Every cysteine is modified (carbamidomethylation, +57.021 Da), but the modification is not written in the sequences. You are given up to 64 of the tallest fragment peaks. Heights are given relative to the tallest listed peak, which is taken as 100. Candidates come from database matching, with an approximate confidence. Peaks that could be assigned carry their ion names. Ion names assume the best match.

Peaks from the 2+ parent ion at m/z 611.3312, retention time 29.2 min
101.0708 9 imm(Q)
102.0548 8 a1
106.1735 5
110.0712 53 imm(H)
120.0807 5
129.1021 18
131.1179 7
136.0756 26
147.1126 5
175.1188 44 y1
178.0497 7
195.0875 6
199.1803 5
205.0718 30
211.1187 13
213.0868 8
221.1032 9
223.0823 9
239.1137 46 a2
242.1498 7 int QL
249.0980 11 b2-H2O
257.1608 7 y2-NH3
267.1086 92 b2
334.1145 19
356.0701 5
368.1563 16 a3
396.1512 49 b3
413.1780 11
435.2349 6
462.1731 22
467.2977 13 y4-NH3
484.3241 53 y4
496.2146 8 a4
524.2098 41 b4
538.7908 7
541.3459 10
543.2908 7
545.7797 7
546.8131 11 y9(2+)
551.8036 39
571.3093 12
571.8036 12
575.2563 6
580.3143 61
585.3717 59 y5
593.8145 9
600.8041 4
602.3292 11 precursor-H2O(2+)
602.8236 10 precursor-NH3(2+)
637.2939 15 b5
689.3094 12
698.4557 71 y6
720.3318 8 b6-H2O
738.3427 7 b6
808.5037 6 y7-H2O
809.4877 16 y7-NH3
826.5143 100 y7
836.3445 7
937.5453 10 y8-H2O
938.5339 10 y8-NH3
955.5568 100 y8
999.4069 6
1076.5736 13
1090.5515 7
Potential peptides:
1) [Formyl]-THEQLTPLVR	0.85
Mods: formylation on the N-terminus; Chemical formula: C53H88N16O17; Monoisotopic mass: 1220.6513 Da; Cleavages seen: 7 of 9; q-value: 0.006; Taxon: Mus musculus; Precursor neutral mass: 1220.648 Da

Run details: The sample was taken from Mus musculus. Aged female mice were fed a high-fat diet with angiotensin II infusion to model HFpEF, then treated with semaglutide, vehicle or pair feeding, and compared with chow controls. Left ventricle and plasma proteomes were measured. Sample details: material: blood plasma. Enzyme used for proteolysis: trypsin. MS/MS fragmentation: HCD.